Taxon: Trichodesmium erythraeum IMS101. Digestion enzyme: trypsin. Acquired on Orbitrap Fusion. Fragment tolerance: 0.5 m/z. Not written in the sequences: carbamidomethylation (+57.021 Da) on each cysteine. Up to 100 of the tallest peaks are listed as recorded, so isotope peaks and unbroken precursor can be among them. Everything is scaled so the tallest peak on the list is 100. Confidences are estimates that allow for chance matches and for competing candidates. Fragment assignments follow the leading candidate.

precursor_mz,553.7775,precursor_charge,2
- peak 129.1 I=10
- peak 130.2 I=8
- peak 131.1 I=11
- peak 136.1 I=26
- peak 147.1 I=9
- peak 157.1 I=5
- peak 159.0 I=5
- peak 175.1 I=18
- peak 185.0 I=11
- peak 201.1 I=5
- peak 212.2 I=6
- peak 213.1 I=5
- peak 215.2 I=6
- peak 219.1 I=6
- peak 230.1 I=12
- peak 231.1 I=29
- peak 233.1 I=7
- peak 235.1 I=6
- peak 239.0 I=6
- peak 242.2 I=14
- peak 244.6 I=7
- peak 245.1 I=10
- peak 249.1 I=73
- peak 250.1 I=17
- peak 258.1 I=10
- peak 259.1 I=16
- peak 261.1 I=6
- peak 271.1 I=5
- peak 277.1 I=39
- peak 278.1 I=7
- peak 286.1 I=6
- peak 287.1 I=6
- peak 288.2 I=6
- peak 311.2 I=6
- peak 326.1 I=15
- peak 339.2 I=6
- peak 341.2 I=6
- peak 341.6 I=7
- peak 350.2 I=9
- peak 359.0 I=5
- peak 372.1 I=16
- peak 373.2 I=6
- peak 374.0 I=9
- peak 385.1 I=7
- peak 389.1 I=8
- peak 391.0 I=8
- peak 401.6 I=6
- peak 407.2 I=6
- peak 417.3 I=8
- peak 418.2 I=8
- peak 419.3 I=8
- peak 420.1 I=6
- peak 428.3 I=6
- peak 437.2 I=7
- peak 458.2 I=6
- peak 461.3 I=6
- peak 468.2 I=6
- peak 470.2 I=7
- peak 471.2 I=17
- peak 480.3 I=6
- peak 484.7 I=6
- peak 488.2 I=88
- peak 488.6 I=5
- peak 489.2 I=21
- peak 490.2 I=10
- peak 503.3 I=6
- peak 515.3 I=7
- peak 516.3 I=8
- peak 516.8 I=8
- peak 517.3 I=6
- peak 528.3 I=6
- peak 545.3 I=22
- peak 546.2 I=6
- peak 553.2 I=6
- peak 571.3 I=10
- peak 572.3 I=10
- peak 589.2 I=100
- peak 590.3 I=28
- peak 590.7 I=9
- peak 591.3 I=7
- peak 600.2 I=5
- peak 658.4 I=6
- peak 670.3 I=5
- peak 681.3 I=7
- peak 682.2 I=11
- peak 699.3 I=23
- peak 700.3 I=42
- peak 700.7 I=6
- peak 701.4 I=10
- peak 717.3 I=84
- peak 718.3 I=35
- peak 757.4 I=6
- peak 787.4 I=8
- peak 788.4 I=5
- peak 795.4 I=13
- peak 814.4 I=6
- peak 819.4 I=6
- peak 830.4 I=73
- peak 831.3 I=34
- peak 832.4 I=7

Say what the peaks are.
175.1: y1 +R
488.2: y4 +PSE
589.2: y5 +T
717.3: y6 +Q
830.4: y7 +L
277.1: b2 +EF
157.1: y1-H2O
470.2: y4-H2O
471.2: y4-NH3
571.3: y5-H2O
700.3: y6-NH3
259.1: b2-H2O
372.1: b3-H2O
249.1: a2
699.3: b6-NH3 or y6-H2O
590.3: y5 iso1
718.3: y6 iso1
831.3: y7 iso1

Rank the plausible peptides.
EFLQTPSER
Confidence: secure

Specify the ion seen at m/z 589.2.
m/z 589.2 is due to y5, that is, the last 5 residues (TPSER), charge 1+.